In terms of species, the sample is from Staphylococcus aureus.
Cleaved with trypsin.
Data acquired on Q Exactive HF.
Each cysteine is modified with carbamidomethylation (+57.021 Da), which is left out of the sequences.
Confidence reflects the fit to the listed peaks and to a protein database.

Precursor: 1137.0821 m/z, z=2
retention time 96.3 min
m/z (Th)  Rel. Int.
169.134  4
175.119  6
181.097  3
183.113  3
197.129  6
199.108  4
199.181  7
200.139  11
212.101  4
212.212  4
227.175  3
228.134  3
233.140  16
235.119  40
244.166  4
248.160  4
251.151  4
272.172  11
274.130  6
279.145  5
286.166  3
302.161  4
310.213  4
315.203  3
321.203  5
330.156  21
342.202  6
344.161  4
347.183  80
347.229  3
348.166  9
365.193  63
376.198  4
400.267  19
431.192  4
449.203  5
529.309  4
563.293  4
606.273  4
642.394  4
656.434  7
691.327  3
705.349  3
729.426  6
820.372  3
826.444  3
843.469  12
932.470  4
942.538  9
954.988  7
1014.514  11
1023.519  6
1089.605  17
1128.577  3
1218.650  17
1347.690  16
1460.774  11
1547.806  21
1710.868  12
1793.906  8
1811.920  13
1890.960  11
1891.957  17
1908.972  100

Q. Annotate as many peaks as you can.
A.
- 175.119: y1
- 181.097: int(PT-H2O)
- 199.108: int(PT)
- 200.139: a2
- 228.134: b2
- 235.119: int(HP)
- 251.151: int(IH)
- 272.172: y2
- 347.183: b3-H2O
- 348.166: b3-NH3
- 365.193: b3
- 400.267: y3
- 449.203: int(PTYS)
- 529.309: y4
- 563.293: b5
- 642.394: y5
- 691.327: int(PTYSLE)
- 729.426: y6
- 826.444: y7-NH3
- 843.469: y7
- 942.538: y8
- 954.988: y16++
- 1014.514: y17-H2O++
- 1023.519: y17++
- 1089.605: y9
- 1128.577: precursor-NH3++
- 1218.650: y10
- 1347.690: y11
- 1460.774: y12
- 1547.806: y13
- 1710.868: y14
- 1793.906: y15-H2O
- 1811.920: y15
- 1890.960: y16-H2O
- 1891.957: y16-NH3
- 1908.972: y16

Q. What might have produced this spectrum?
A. NIHPTYSLEEFVNSLEKPR
Certainty: very high

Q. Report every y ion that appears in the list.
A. y1, y2, y3, y4, y5, y6, y7, y8, y9, y10, y11, y12, y13, y14, y15, y16 and y17.